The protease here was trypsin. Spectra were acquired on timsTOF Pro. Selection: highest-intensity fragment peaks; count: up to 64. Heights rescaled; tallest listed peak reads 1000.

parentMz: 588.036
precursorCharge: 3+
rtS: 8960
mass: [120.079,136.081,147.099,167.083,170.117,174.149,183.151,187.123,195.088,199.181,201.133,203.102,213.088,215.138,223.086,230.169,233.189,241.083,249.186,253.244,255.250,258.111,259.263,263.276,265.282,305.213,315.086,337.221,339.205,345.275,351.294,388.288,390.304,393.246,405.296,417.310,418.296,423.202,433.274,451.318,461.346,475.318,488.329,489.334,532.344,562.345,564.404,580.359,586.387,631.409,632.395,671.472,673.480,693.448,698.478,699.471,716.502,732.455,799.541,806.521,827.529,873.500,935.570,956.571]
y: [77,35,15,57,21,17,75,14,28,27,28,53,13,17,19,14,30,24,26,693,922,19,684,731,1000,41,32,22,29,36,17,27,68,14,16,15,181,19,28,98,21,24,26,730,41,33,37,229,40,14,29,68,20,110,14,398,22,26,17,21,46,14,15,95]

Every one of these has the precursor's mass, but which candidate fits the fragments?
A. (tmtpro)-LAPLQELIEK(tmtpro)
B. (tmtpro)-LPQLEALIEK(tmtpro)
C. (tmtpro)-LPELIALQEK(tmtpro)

Choose A, (tmtpro)-LAPLQELIEK(tmtpro). The b and y ions that match come to 11 for A, 6 for B and 3 for C.

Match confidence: 99%
Ions assigned: whole tag = 305.213; a1 = 390.304; b1 = 418.296; y1 = 451.318; b2 = 489.334; y2-18 = 562.345; y2 = 580.359; b3 = 586.387; a4 = 671.472; y3 = 693.448; b4 = 699.471; y4 = 806.521; b5 = 827.529; y5 = 935.570; b6 = 956.571